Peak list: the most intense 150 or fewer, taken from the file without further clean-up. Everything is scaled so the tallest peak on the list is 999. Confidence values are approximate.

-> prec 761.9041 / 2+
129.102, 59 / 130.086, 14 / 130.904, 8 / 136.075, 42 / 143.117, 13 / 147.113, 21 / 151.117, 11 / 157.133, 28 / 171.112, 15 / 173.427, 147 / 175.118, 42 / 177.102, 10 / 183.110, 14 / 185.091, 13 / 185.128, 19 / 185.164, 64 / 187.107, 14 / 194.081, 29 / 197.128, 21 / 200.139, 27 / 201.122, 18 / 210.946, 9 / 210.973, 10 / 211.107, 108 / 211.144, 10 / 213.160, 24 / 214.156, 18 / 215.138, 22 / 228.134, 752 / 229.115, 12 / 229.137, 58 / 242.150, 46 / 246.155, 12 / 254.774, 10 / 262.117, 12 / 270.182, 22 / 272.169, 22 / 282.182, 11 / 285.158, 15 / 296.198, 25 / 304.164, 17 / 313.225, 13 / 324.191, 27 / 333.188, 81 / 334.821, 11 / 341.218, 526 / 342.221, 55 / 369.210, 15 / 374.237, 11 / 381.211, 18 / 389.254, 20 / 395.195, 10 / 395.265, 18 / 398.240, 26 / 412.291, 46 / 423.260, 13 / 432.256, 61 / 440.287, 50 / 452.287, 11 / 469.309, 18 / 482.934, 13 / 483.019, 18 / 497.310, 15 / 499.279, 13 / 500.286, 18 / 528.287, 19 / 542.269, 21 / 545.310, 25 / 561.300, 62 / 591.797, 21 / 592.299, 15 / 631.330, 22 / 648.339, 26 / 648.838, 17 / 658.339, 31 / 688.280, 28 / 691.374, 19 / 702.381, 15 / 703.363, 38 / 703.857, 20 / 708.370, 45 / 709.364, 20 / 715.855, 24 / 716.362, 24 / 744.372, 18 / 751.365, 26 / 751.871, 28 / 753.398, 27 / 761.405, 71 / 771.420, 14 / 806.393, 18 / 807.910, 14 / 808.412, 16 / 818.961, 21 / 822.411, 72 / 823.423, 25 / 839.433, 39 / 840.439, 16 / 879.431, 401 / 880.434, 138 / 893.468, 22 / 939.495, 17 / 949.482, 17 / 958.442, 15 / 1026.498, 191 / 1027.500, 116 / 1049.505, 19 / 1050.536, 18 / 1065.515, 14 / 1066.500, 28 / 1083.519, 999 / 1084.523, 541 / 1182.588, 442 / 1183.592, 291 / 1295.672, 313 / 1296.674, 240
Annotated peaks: y1 +R at 175.118, y2 +A at 246.155, y3 +S at 333.188, y4 +V at 432.256, y5 +E at 561.300, y6 +F at 708.370, y7 +N at 822.411, y8 +G at 879.431, y9 +F at 1026.498, y10 +G at 1083.519, y10(2+) at 542.269, y11 +V at 1182.588, y11(2+) at 591.797, y12 +L at 1295.672, y12(2+) at 648.339, b2 +VQ at 228.134, b3 +L at 341.218, b4 +V at 440.287, b5 +G at 497.310, y10-18 at 1065.515, y10-17 at 1066.500, y13-18(2+) at 703.363, b2-17 at 211.107, b3-17 at 324.191, b4-17 at 423.260, a2 at 200.139, a3 at 313.225, a4 at 412.291, a5 at 469.309, parent-17(2+) at 753.398, internal-LV-28 at 185.164, internal-VS at 187.107, internal-LV at 213.160, internal-QL-28 at 214.156, internal-QL at 242.150, internal-NF at 262.117, internal-LVG at 270.182, internal-VGF at 304.164, internal-QLVG at 398.240, b2 13C at 229.137, b3 13C at 342.221, y11(2+) 13C at 592.299, y12(2+) 13C at 648.838, y8 13C at 880.434, y9 13C at 1027.500, y10 13C at 1084.523, y11 13C at 1183.592, y12 13C at 1296.674
Assignment: VQLVGFGNFEVSAR [confident]
Modifications: none; Monoisotopic mass: 1521.7940 Da; Matched intensity: 81%; Backbone bonds with an ion: 12 of 13; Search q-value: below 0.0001

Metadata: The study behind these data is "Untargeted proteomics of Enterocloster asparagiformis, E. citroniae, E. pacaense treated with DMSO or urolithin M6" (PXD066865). Anaerobic cultures treated 4 h with 50 µM urolithin M6 or DMSO; cells pelleted, PBS-washed, sonicated in Tris/NaCl lysis buffer with protease inhibitors; soluble proteins analysed by untargeted LC-MS/MS on an Orbitrap Fusion. Peptides were produced with trypsin as the protease. MS used: Orbitrap Fusion.